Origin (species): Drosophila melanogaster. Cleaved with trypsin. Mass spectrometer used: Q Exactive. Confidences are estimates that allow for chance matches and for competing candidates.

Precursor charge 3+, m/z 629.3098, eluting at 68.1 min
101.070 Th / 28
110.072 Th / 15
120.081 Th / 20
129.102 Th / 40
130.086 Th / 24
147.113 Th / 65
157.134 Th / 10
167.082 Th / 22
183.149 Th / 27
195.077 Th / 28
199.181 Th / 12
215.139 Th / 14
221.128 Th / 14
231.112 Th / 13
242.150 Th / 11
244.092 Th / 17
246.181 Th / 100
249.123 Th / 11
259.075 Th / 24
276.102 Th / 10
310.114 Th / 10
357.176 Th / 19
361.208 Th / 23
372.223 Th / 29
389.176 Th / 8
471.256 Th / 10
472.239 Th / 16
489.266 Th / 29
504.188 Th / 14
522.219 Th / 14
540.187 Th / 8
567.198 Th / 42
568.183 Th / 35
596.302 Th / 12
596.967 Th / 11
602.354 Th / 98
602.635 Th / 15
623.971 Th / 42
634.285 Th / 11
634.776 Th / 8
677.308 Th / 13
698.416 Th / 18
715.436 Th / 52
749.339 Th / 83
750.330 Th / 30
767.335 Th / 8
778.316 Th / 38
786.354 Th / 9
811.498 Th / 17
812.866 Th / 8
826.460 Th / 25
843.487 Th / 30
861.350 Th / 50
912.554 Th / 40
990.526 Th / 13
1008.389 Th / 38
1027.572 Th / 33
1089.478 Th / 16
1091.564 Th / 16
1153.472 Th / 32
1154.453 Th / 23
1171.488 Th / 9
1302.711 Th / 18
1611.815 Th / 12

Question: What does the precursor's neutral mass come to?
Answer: 1884.908 Da, from (m/z − 1.00728) × 3.

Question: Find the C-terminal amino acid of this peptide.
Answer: K, that is, lysine.

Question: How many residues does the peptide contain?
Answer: Number of residues: 16.

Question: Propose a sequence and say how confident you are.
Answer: QM(ox)GDHPITM(ox)QLIQDVK - 0.99

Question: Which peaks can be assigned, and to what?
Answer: 101.070 (a1+), 110.072 (imm H), 129.102 (y1-H2O+), 130.086 (y1-NH3+), 147.113 (y1+), 215.139 (internal IT), 242.150 (internal QL), 244.092 (internal QD), 246.181 (y2+), 259.075 (b2-NH3+), 276.102 (b2+), 310.114 (internal GDH), 357.176 (internal IQD), 361.208 (y3+), 389.176 (b7-H2O++), 471.256 (y4-H2O+), 472.239 (y4-NH3+), 489.266 (y4+), 522.219 (b9++), 567.198 (b5-H2O+), 568.183 (b5-NH3+), 602.354 (y5+), 698.416 (y6-NH3+), 715.436 (y6+), 778.316 (b7-NH3+), 826.460 (y7-NH3+), 843.487 (y7+), 990.526 (y8+), 1027.572 (y9-CH4SO+), 1153.472 (b10-H2O+), 1154.453 (b10-NH3+), 1171.488 (b10+)

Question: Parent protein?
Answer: Dynein axonemal heavy chain 7 (Dhc36C, A0A6H2EJG3), residues 802 to 817.

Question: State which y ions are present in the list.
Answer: y1, y2, y3, y4, y5, y6, y7 and y8.